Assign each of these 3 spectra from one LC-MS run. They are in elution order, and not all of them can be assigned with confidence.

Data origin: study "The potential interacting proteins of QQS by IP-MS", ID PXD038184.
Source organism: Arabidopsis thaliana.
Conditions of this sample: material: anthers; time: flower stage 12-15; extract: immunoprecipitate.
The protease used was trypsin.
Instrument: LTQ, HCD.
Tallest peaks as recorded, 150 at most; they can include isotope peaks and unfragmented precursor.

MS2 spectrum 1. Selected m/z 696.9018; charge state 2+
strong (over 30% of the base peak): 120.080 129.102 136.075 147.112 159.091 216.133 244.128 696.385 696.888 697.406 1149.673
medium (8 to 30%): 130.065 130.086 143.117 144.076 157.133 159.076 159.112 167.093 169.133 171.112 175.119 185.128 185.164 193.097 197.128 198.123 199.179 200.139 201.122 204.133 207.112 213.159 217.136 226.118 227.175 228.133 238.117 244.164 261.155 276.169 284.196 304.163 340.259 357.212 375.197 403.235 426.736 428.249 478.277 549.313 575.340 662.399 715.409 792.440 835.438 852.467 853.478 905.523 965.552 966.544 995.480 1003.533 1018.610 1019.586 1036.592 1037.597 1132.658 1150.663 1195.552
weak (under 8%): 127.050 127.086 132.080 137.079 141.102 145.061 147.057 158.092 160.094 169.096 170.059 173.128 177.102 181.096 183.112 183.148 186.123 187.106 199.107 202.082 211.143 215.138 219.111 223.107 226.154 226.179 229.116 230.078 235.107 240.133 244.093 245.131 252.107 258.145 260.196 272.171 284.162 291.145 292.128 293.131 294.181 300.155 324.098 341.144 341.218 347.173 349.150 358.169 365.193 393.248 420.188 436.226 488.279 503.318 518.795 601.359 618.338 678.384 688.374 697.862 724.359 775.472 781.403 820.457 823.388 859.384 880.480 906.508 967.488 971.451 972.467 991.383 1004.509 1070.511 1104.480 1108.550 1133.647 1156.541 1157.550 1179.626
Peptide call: [Carbamidomethyl]-SVIALHNLINNK [favoured, 70%]
Ion assignments: 216.133 is a2, 244.128 is b2, 129.102 is y1-H2O, 147.112 is y1, 1149.673 is y10, 357.212 is b3, 1036.592 is y9, 852.467 is y7, 428.249 is b4, 130.086 is y1-NH3, 226.118 is b2-H2O, 261.155 is y2, 375.197 is y3, 965.552 is y8, 715.409 is y6, 905.523 is b8, 575.340 is y10^2, 792.440 is b7, 1037.597 is y9+i, 1132.658 is b10, 284.196 is internal-VIA, 1018.610 is b9, 478.277 is internal-LHNL, 217.136 is a2+i, 426.736 is y7^2, 853.478 is y7+i, 835.438 is y7-NH3, 488.279 is y4, 678.384 is b6, 358.169 is y3-NH3, 601.359 is y5, 245.131 is b2+i, 436.226 is internal-ALHN, 365.193 is internal-LHN, 145.061 is b1, 518.795 is y9^2, 341.218 is internal-NLI

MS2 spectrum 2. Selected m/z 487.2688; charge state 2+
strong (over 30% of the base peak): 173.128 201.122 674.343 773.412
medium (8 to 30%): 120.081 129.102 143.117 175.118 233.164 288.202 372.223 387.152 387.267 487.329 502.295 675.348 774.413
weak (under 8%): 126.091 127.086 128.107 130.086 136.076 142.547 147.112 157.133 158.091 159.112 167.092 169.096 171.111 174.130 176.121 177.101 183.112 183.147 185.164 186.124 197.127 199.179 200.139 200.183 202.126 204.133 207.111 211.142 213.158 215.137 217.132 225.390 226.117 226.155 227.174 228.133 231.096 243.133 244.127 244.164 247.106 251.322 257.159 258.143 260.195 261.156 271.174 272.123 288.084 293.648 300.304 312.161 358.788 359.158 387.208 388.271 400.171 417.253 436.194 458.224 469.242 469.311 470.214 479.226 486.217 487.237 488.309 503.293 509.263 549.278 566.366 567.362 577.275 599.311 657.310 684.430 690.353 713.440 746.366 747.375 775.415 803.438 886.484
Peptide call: SLVD[Carbamidomethyl]DVLR [favoured, 75%]
Ion assignments: 173.128 is a2, 773.412 is y6, 674.343 is y5, 201.122 is b2, 175.118 is y1, 774.413 is y6+i, 502.295 is y4, 387.267 is y3, 675.348 is y5+i, 288.202 is y2, 185.164 is internal-LV-CO, 174.130 is a2+i, 272.123 is internal-VD[Carbamidomethyl], 657.310 is y5-NH3, 271.174 is y2-NH3, 213.158 is internal-LV, 288.084 is internal-D[Carbamidomethyl]D, 387.208 is y6^2, 183.112 is b2-H2O, 486.217 is internal-VD[Carbamidomethyl]DV, 158.091 is y1-NH3, 202.126 is b2+i, 388.271 is y3+i, 775.415 is y6+2i, 176.121 is y1+i, 244.127 is internal-VD[Carbamidomethyl]-CO

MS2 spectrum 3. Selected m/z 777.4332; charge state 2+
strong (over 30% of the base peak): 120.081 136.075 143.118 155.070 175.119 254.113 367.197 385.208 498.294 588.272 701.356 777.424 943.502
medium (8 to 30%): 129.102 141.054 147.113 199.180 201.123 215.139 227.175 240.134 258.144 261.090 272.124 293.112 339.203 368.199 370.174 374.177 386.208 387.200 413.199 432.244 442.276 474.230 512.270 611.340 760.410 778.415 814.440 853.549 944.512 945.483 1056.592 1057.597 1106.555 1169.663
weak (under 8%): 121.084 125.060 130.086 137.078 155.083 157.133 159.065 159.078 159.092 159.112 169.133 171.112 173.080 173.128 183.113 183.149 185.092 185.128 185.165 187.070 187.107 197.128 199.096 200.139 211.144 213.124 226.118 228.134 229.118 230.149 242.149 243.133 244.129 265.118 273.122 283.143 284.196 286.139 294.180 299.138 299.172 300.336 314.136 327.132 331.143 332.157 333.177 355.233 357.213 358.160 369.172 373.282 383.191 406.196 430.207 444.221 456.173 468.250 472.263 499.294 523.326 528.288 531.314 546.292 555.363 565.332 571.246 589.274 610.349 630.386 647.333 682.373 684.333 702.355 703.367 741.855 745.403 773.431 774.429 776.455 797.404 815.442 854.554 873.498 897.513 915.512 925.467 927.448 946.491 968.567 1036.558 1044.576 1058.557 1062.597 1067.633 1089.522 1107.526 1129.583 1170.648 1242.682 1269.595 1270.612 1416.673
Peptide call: [Carbamidomethyl]-LSFLYLITGNLDK [favoured, 70%]
Ion assignments: 136.075 is imm(Y), 120.081 is imm(F), 777.424 is prec^2, 143.118 is a1, 387.200 is b3-H2O, 258.144 is b2, 240.134 is b2-H2O, 129.102 is y1-H2O, 147.113 is y1, 760.410 is y7, 647.333 is y6, 171.112 is b1, 1036.558 is y9, 873.498 is y8, 130.086 is y1-NH3, 137.078 is imm(Y)+i, 546.292 is y5, 244.129 is y2-H2O, 121.084 is imm(F)+i, 357.213 is y3-H2O, 230.149 is a2